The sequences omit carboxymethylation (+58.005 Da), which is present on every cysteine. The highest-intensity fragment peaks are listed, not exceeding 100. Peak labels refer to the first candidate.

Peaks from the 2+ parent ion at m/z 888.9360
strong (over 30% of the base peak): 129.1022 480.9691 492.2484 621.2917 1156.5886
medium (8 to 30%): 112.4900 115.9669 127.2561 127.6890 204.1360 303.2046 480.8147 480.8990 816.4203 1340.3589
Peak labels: 204.14 [y2 +GK]; 303.20 [y3 +V]; 1156.59 [y12]; 492.25 [b4]; 621.29 [b5 +E]; 129.10 [y1-H2O]
Suggested sequence: FSKEEPVSSGPEEAVGK (highly likely)
Modifications: none; Molecular formula: C77H121N19O29; Monoisotopic mass: 1775.8578 Da; Error: -0.2 ppm; Share of listed intensity explained: 63%; Backbone bonds with an ion: 4 of 16; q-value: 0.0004; Protein's organism: Homo sapiens; Order not fixed by the main ion series: F1-E4, P6-A14, G16-K17

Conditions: The sample was taken from Homo sapiens. Sample details: material: immortalized podocytes, streptavidin pulldown; treatment: BioID bait Cdc42; genotype: wild type. enzyme=trypsin. MS instrument: Orbitrap Fusion.